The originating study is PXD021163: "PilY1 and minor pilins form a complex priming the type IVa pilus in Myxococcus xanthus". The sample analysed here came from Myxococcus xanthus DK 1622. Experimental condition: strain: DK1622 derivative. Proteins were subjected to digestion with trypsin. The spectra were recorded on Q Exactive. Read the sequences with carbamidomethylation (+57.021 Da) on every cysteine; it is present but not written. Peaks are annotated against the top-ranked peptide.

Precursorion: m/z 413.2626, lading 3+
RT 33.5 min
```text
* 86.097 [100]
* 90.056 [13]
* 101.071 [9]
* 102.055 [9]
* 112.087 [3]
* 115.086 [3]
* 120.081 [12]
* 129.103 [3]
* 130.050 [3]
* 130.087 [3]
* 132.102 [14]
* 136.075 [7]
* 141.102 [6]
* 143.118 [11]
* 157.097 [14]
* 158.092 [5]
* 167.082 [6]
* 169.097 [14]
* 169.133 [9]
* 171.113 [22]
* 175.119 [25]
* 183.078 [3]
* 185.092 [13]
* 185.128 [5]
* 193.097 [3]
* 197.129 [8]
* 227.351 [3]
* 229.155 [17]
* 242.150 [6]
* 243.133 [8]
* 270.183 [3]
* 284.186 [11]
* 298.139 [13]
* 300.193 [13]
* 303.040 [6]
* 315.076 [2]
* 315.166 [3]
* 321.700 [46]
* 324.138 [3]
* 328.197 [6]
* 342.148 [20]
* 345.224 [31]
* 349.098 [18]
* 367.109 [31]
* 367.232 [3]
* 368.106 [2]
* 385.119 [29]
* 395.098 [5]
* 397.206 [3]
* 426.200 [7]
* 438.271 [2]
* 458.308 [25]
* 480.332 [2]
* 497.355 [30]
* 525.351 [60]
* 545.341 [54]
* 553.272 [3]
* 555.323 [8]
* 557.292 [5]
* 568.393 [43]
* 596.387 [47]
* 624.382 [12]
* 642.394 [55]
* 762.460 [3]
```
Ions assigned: 175.119 y1 +R | 345.224 y3 +GI | 458.308 y4 +I | 545.341 y5 +S | 642.394 y6 +P | 321.700 y6^2+ | 525.351 b5 | 596.387 b6 +A | 158.092 y1-NH3 | 328.197 y3-NH3 | 624.382 y6-H2O | 120.081 b2-NH3^2+ | 762.460 b8-H2O | 497.355 a5 | 568.393 a6 | 129.103 int(VG-CO) | 141.102 int(AP-CO) | 143.118 int(GL-CO) | 157.097 int(VG) | 167.082 int(PS-H2O) | 169.097 int(AP) | 171.113 int(GL) | 185.092 int(PS) | 185.128 int(LA) | 242.150 int(GLA) | 270.183 int(VGL) | 86.097 immonium L/I | 112.087 immonium R-NH3
Call: RVVGLAPSIGIR (confidence 99%)
PTMs: none
Error: -0.5 ppm
Matched intensity: 69%
Backbone bonds with an ion: 6 of 11
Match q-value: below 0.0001
Protein match: Outer membrane protein beta-barrel domain-containing protein (MXAN_2466, Q1D9I7)
Location: 144-155
Order taken from the database: R1-L5, G10-I11